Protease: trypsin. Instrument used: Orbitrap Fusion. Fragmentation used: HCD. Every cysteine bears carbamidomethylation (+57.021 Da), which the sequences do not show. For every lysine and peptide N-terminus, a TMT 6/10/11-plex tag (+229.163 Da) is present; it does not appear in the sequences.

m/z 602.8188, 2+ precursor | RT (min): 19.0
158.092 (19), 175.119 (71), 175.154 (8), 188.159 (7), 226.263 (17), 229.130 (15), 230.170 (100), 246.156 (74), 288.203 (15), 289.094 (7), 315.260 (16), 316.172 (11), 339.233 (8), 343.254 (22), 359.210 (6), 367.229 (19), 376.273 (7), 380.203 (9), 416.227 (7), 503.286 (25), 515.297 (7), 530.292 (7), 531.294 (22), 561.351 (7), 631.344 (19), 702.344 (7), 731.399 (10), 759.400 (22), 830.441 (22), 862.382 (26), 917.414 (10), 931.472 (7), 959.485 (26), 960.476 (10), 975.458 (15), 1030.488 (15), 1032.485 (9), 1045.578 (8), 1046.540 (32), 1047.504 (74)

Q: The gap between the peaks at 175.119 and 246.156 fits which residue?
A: Observed 71.037, residue mass 71.037, matched to alanine (A).

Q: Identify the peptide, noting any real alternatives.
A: LCQQAEAR - 99%

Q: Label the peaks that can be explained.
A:
158.092: y1-NH3
175.119: y1
229.130: y2-NH3
230.170: tag ion
246.156: y2
289.094: CQ internal
315.260: a1
343.254: b1
503.286: b2
631.344: b3
759.400: b4
830.441: b5
862.382: y7
959.485: b6

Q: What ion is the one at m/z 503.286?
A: The ion at m/z 503.286 is b2, corresponding to the first 2 residues (LC), charge 1+.